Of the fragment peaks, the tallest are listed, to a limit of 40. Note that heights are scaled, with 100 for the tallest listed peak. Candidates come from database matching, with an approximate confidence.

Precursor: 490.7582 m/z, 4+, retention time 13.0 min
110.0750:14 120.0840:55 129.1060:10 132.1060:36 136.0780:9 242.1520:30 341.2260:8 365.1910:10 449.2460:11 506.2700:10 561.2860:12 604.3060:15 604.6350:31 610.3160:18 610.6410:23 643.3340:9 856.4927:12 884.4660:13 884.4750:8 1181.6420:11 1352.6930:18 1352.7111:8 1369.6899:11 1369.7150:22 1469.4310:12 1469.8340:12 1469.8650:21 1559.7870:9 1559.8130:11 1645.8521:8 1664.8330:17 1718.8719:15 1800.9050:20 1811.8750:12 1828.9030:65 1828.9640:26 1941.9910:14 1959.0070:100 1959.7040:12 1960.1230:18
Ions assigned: 110.0750 (H immonium); 120.0840 (F immonium); 132.1060 (y1); 136.0780 (Y immonium); 242.1520 (b2); 341.2260 (b3); 506.2700 (int VYSR); 561.2860 (b15^3); 610.3160 (b16^3); 610.6410 (b16^3 isotope); 856.4927 (a7); 884.4750 (b7); 1181.6420 (b10); 1352.6930 (b12); 1369.6899 (y12); 1664.8330 (b15-NH3); 1718.8719 (y15); 1811.8750 (b16-NH3); 1828.9030 (b16)
Rank 1: IQVYSRHPAENGKSNFL
ID confidence: almost certain
Theoretical neutral mass: 1958.9963 Da
Precursor mass error: +3.8 ppm
Bonds covered: 8 of 16
From protein: Beta-2-microglobulin (B2M, P61769)
Protein positions: 27-43
Organism: Homo sapiens
Neutral mass: 1959.004 Da
Residues whose order the peaks leave open: I1-Q2, Y4-S5, R6-H7, P8-E10, N11-G12, K13-N15

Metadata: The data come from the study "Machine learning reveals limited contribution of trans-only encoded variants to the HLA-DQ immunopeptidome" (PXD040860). Sample from Homo sapiens. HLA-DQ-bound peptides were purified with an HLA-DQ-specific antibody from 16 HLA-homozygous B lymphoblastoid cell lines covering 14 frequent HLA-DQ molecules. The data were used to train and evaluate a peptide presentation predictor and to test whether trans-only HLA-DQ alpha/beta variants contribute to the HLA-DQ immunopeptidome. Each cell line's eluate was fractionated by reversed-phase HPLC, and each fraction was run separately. The sample: run type: fraction series; strain: IHW09100; material: HLA-homozygous B lymphoblastoid cells; medium: RPMI with 15% fetal bovine serum and sodium pyruvate; extract: HLA-DQ-bound peptides (SPVL3 antibody affinity eluate); fraction: RP-HPLC fraction 19. A protease was not used on the sample before the peptides were measured. Instrument = TripleTOF 5600.